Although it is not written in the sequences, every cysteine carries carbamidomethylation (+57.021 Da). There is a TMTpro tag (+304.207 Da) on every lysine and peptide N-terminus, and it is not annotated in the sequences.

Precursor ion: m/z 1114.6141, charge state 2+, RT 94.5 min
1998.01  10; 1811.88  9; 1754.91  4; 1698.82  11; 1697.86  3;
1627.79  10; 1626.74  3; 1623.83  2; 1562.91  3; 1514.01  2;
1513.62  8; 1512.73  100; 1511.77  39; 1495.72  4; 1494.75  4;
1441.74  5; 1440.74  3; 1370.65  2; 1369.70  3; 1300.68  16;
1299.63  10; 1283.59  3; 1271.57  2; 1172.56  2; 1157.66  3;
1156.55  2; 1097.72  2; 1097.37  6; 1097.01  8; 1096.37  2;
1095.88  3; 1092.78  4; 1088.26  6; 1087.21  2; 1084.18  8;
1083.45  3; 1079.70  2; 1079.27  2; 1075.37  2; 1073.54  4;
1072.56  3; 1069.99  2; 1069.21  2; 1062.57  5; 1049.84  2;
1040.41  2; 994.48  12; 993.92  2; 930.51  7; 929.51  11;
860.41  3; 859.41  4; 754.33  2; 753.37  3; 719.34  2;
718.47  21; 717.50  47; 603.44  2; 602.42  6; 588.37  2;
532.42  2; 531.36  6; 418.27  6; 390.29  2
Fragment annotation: y5 at 588.37, y8 +ASL at 859.41, y10 +NV at 1072.56, y12 +QV at 1299.63, y14 +PD at 1511.77, y15 +D at 1626.74, y16 +A at 1697.86, b1 +L at 418.27, b2 +L at 531.36, b3 +A at 602.42, b4 +D at 717.50, b6 +PD at 929.51, b8 +QV at 1156.55, b10 +NV at 1369.70, b11 +A at 1440.74, y14-17 at 1494.75, b7-17 at 1040.41, b13-17 at 1623.83, a1 at 390.29, b2+i at 532.42, b3+i at 603.44, b4+i at 718.47, b6+i at 930.51, b10+i at 1370.65, y14-17+i at 1495.72
ID: LLADPDQVNVASLLQDGR
Probability: 99%
Chemical formula: C90[13C]7H163N25[15N]2O32; Precursor mass error: +0.2 ppm; Matched intensity: 42%; Bond coverage: 9 of 17; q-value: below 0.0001; Source protein: histidine kinase (KY5_7160, A0A291QKT2); Position in protein: 343-360; Organism: Streptomyces formicae; Residues whose order the peaks leave open: P5-D6, Q7-V8, N9-V10, S12-L13, L14-R18

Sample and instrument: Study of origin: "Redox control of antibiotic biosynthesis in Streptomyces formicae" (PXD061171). The biological material was derived from Streptomyces formicae. Sample conditions: material: whole-cell biomass; medium: SFM agar; time: 5 days growth. For digestion, trypsin was used. Instrument: Orbitrap Eclipse; fragmentation: CID. Low-resolution MS/MS; allow 0.5 m/z on fragment masses.